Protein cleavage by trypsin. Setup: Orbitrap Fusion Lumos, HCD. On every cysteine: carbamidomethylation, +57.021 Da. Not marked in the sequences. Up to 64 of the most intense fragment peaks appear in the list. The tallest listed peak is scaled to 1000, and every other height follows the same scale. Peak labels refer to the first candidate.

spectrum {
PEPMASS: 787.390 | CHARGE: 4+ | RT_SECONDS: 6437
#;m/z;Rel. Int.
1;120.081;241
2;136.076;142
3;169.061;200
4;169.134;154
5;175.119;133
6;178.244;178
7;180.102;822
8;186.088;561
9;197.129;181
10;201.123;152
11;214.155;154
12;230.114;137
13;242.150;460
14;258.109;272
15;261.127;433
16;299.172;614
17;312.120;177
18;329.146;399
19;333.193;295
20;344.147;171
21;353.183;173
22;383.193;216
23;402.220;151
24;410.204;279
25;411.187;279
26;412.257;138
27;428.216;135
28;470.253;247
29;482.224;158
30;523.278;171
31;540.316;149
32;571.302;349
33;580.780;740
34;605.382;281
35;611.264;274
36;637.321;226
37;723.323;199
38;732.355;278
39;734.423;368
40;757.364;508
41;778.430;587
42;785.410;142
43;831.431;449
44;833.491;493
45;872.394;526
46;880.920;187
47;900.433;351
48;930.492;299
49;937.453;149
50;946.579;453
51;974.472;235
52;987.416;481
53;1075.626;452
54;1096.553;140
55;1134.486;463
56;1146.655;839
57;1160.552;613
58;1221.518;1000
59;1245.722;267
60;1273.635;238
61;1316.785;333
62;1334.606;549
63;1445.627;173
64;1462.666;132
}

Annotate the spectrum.
y(2) +WK: 333.193
y(3) +H: 470.253
y(4) +T: 571.302
y(6) +GE: 757.364
y(7) +D: 872.394
y(8) +D: 987.416
y(9) +F: 1134.486
y(10) +S: 1221.518
y(10)++: 611.264
y(11) +L: 1334.606
y(12) +Q: 1462.666
y(15)++ +GQL: 880.920
y(16)++ +L: 937.453
b(2) +LM[Oxidation]: 261.127
b(6): 732.355
b(7) +V: 831.431
b(8) +V: 930.492
b(10) +DD: 1160.552
b(10)++: 580.780
b(11) +L: 1273.635
b(11)++: 637.321
y(12)-NH3: 1445.627
y(12)-NH3++: 723.323
b(2)-CH4SO: 197.129
b(10)-CH4SO: 1096.553
internal-GQ: 186.088
internal-LS: 201.123
internal-QL-CO: 214.155
internal-QL: 242.150
internal-LGQ: 299.172
internal-DDL: 344.147
internal-LLGQ: 412.257
imm(F): 120.081

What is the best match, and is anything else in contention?
LM[Oxidation]IDKDVVDDLLGQLQLSFDDGETHWK - 99%
Looks chimeric with: QEAVAELVEGFILR (2+, m/z 787.43): y(1) 175.119, b(2) 258.109, b(3) 329.146, b(4) 428.216, y(5) 605.382, y(6) 734.423, y(7) 833.491, y(8) 946.579, y(10) 1146.655, y(11) 1245.722